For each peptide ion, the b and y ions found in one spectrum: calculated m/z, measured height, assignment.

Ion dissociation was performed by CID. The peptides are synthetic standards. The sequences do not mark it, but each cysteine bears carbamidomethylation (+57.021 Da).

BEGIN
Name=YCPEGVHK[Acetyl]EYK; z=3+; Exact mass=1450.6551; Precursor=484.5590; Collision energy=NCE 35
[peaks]
[310.176]=3 (y2)
[324.101]=15 (b2)
[451.740]=2 (y7++)
[564.788]=100 (y9++)
[571.750]=2 (b9++)
[644.803]=3 (y10++)
END

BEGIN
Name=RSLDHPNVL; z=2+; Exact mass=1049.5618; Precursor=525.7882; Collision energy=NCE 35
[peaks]
[305.159]=1 (b5++)
[353.685]=1 (b6++)
[410.707]=74 (b7++)
[442.266]=26 (y4)
[460.241]=100 (b8++)
[472.251]=13 (b4)
[579.325]=3 (y5)
[609.310]=58 (b5)
[820.406]=1 (b7)
END

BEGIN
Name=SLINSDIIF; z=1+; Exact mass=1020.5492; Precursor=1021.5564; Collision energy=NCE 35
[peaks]
[428.250]=2 (b4)
[515.282]=3 (b5)
[594.313]=7 (y5)
[630.309]=18 (b6)
[708.356]=52 (y6)
[743.393]=70 (b7)
[821.440]=41 (y7)
[856.477]=100 (b8)
[934.524]=1 (y8)
END

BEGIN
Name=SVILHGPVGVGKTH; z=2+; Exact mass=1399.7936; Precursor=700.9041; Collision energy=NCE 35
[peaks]
[257.124]=9 (y2)
[300.192]=13 (b3)
[385.219]=4 (y3)
[413.276]=5 (b4)
[426.240]=3 (y9++)
[442.241]=16 (y4)
[494.770]=36 (y10++)
[541.309]=3 (y5)
[550.335]=33 (b5)
[551.312]=26 (y11++)
[572.846]=2 (b12++)
[598.331]=27 (y6)
[607.356]=42 (b6)
[623.369]=15 (b13++)
[657.388]=4 (y13++)
[794.452]=28 (y8)
[803.477]=22 (b8)
[851.473]=100 (y9)
[860.499]=5 (b9)
[959.567]=30 (b10)
[988.532]=45 (y10)
[1016.589]=7 (b11)
[1101.616]=9 (y11)
[1144.684]=26 (b12)
[1214.700]=2 (y12)
[1245.731]=6 (b13)
END

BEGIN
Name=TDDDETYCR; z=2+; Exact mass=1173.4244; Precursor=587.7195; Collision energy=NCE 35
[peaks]
[175.119]=5 (y1)
[217.082]=25 (b2)
[332.109]=17 (b3)
[335.150]=34 (y2)
[364.655]=2 (y5++)
[447.136]=23 (b4)
[479.682]=6 (y7++)
[498.213]=60 (y3)
[537.196]=6 (y8++)
[576.178]=28 (b5)
[599.261]=80 (y4)
[677.226]=17 (b6)
[728.303]=39 (y5)
[840.289]=10 (b7)
[843.330]=36 (y6)
[958.357]=100 (y7)
[1000.320]=10 (b8)
[1073.384]=5 (y8)
END

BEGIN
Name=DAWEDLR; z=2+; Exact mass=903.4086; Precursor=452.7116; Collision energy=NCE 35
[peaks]
[175.119]=3 (y1)
[187.071]=23 (b2)
[288.203]=18 (y2)
[359.680]=100 (y5++)
[373.151]=32 (b3)
[395.198]=2 (y6++)
[403.230]=24 (y3)
[502.193]=9 (b4)
[532.273]=81 (y4)
[617.220]=10 (b5)
[718.352]=73 (y5)
[730.304]=3 (b6)
END

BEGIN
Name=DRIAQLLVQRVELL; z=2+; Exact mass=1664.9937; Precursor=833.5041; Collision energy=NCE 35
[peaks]
[584.315]=2 (b5)
[597.359]=6 (b10++)
[629.398]=2 (y5)
[646.893]=3 (b11++)
[697.399]=7 (b6)
[711.415]=26 (b12++)
[757.457]=3 (y6)
[767.957]=10 (b13++)
[775.991]=100 (y13++)
[810.483]=5 (b7)
[856.525]=4 (y7)
[909.552]=5 (b8)
[969.609]=4 (y8)
[1037.610]=3 (b9)
[1082.693]=3 (y9)
[1210.752]=2 (y10)
[1281.789]=3 (y11)
[1394.873]=3 (y12)
END

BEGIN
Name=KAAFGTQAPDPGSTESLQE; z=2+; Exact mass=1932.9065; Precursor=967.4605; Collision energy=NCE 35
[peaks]
[276.119]=2 (y2)
[389.203]=2 (y3)
[418.245]=4 (b4)
[475.266]=2 (b5)
[476.235]=4 (y4)
[576.314]=7 (b6)
[605.278]=2 (y5)
[704.373]=24 (b7)
[706.325]=6 (y6)
[729.847]=2 (b15++)
[773.363]=4 (b16++)
[775.410]=71 (b8)
[793.357]=2 (y7)
[829.905]=13 (b17++)
[872.462]=4 (b9)
[893.934]=59 (b18++)
[947.432]=92 (y9)
[987.489]=100 (b10)
[1062.459]=2 (y10)
[1084.542]=3 (b11)
[1141.564]=9 (b12)
[1159.511]=65 (y11)
[1228.596]=8 (b13)
[1230.548]=26 (y12)
[1329.643]=6 (b14)
[1358.607]=4 (y13)
[1458.686]=12 (b15)
[1459.655]=11 (y14)
[1516.676]=5 (y15)
[1545.718]=6 (b16)
[1658.802]=19 (b17)
[1663.745]=4 (y16)
END

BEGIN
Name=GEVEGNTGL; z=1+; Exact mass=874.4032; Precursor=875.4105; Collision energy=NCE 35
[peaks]
[286.140]=3 (b3)
[290.171]=3 (y3)
[404.214]=8 (y4)
[415.182]=8 (b4)
[461.235]=31 (y5)
[472.204]=5 (b5)
[586.247]=39 (b6)
[590.278]=63 (y6)
[687.294]=100 (b7)
[689.346]=61 (y7)
[744.316]=29 (b8)
END

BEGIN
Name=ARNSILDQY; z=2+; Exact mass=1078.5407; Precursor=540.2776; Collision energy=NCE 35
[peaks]
[182.081]=16 (y1)
[228.146]=3 (b2)
[310.140]=25 (y2)
[342.188]=2 (b3)
[385.711]=13 (b7++)
[425.167]=37 (y3)
[429.220]=15 (b4)
[449.741]=76 (b8++)
[504.759]=2 (y8++)
[651.335]=4 (y5)
[655.389]=100 (b6)
[770.416]=47 (b7)
[852.410]=5 (y7)
[898.474]=50 (b8)
END

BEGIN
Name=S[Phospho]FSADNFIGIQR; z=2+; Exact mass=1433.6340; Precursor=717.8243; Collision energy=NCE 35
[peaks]
[303.178]=23 (y2)
[315.074]=8 (b2)
[402.106]=6 (b3)
[416.262]=9 (y3)
[473.143]=100 (b4)
[560.791]=12 (y10++)
[586.367]=33 (y5)
[588.170]=4 (b5)
[634.325]=2 (y11++)
[702.213]=5 (b6)
[733.436]=15 (y6)
[847.478]=28 (y7)
[849.281]=6 (b7)
[962.366]=27 (b8)
[1019.387]=1 (b9)
[1033.542]=12 (y9)
[1120.575]=10 (y10)
[1132.471]=4 (b10)
[1260.530]=3 (b11)
END